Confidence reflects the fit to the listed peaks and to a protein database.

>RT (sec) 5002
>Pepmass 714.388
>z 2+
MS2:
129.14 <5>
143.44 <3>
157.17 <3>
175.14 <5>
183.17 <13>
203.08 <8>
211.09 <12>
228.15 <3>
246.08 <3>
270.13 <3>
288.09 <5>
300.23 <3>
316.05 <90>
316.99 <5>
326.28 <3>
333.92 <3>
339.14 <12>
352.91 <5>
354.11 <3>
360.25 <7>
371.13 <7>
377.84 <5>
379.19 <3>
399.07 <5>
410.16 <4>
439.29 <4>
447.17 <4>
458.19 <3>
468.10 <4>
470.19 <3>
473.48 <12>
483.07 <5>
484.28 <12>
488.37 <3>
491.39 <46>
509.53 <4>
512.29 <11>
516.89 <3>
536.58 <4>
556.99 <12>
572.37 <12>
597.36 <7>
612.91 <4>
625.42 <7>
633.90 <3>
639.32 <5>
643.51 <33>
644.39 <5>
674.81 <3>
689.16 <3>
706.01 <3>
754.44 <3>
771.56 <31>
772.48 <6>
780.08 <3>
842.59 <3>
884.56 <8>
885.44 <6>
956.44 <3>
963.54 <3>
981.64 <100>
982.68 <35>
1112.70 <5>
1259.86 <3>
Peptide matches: {"SDLMPLQAVLNAR": "almost certain"}
Theoretical neutral mass: 1426.7602 Da; Share of listed intensity explained: 69%; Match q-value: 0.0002; Stretches of unproven order: S1-D2, A12-R13
Peak identities: 157.17 y(1)-18 | 203.08 b(2) | 228.15 y(2)-18 | 246.08 y(2) | 316.05 b(3) | 360.25 y(3) | 447.17 b(4) | 473.48 y(4) | 491.39 y(9)^2 | 556.99 y(10)^2 | 572.37 y(5) | 625.42 y(6)-18 | 639.32 b(6)-18 | 643.51 y(6) | 644.39 y(6) iso1 | 754.44 y(7)-17 | 771.56 y(7) | 772.48 y(7) iso1 | 884.56 y(8) | 885.44 y(8) iso1 | 981.64 y(9) | 982.68 y(9) iso1 | 1112.70 y(10)

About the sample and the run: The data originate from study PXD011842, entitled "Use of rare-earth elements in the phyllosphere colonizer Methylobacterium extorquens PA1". This sample is of Methylorubrum extorquens PA1 origin. The sample: strain: PA1; material: bacterial cells. Digestion protease: trypsin. Note that the data were acquired on Orbitrap Fusion with HCD fragmentation. Fragment tolerance: 0.5 m/z.